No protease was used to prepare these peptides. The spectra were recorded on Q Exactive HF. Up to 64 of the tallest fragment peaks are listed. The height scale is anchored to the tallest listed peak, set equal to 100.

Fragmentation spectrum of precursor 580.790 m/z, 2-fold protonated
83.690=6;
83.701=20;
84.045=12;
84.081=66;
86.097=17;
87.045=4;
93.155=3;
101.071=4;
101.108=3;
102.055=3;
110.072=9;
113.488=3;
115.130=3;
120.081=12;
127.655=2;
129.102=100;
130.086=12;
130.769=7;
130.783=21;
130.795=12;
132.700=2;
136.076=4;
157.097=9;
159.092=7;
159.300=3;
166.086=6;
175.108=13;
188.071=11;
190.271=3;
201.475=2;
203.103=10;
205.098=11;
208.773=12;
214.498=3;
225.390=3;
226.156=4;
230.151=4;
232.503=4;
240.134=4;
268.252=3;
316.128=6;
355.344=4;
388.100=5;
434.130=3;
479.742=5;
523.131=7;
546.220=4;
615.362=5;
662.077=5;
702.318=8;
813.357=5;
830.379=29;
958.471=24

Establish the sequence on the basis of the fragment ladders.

Converting the precursor at m/z 580.790 (2+) to neutral mass gives 1159.565 Da.

y series, reading in from the C-terminus, initial value water plus a proton (19.018):
y1 205.098: +186.080 = W
y? 546.220: +341.122 = a gap, not read here
y? 702.318: +156.098 = R
y? 830.379: +128.061 = Q
y? 958.471: +128.092 = K
Intact peptide (MH+) less the final y ion: 202.10 = a mass that would fit T + T

The b series goes from the N-terminus, and its starting value is a proton (1.007):
b2 203.103: +202.096 = a gap that may be A + M, or C + V, or T + T (this step gives no order)
b? 615.362: +412.259 = a gap, not read here

Sequence with mass gaps: {202.096}KQR{341.122}W.

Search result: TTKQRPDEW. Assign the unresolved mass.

202.096 = TT (calculated 202.095)
341.122 = PDE (calculated 341.122)
Total: 1159.562 Da calculated, 1159.565 Da from the precursor.

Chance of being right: 0.99
Peak annotations: 84.05 Imm-E-H2O; 84.08 Imm-K-NH3; 101.07 Imm-Q; 101.11 Imm-K; 102.06 Imm-E; 159.09 Imm-W; 175.11 a2; 203.10 b2; 205.10 y1; 316.13 y2-H2O; 479.74 y7²⁺; 546.22 y4; 615.36 b5; 702.32 y5; 813.36 y6-NH3; 830.38 y6; 958.47 y7